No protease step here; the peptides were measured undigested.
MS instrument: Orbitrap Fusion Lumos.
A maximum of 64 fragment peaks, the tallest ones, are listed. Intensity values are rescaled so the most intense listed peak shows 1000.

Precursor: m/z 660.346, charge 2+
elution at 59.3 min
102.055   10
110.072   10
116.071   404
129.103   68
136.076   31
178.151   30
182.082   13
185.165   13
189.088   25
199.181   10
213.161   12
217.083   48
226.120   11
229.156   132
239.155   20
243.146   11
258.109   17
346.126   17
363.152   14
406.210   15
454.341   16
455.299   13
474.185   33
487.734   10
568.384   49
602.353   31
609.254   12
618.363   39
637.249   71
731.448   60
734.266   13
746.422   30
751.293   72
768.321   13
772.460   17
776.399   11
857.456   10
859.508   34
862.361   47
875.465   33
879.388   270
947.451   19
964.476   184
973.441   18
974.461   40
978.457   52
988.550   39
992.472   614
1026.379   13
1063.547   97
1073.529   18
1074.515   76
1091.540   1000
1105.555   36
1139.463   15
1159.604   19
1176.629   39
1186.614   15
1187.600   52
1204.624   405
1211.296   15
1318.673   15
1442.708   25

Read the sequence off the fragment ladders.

The precursor is at m/z 660.346, its charge is 2+, and its neutral mass is 1318.677 Da.

Here is the b series, read from the N-terminus and starting from a proton (1.007):
b2 217.083: +216.076 = a gap (could be C + L/I, or D + T, or E + S, in either order)
b3 346.126: +129.043 = E
b4 474.185: +128.059 = Q
b5 637.249: +163.064 = Y
b6 751.293: +114.044 = N
b7 879.388: +128.095 = K
b8 992.472: +113.084 = L/I
b9 1091.540: +99.068 = V
b10 1204.624: +113.084 = L/I
Gap between the last b ion and the whole peptide (MH+, less water): 97.05 = P

These singly charged ions give only part of the sequence: [216.076]EQYNKLVLP. I and L are not distinguished.

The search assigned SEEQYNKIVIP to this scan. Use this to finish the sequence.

216.076 Da is SE, whose residues add up to 216.075.
Its calculated mass is 1318.677 Da, and the precursor gives 1318.677.

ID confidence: very high, 99%
Interpreted peaks:
116.071: y1+
229.156: y2+
217.083: b2+
346.126: b3+
474.185: b4+
637.249: b5+
751.293: b6+
879.388: b7+
992.472: b8+
1091.540: b9+
1204.624: b10+
734.266: b6-NH3+
862.361: b7-NH3+
974.461: b8-H2O+
487.734: b8-H2O++
1073.529: b9-H2O+
1074.515: b9-NH3+
1186.614: b10-H2O+
1187.600: b10-NH3+
189.088: a2+
609.254: a5+
964.476: a8+
1063.547: a9+
1176.629: a10+
185.165: internal IV-CO
213.161: internal IV
243.146: internal NK
258.109: internal EQ
406.210: internal YNK
454.341: internal KIVI
455.299: internal NKIV
102.055: imm E
136.076: imm Y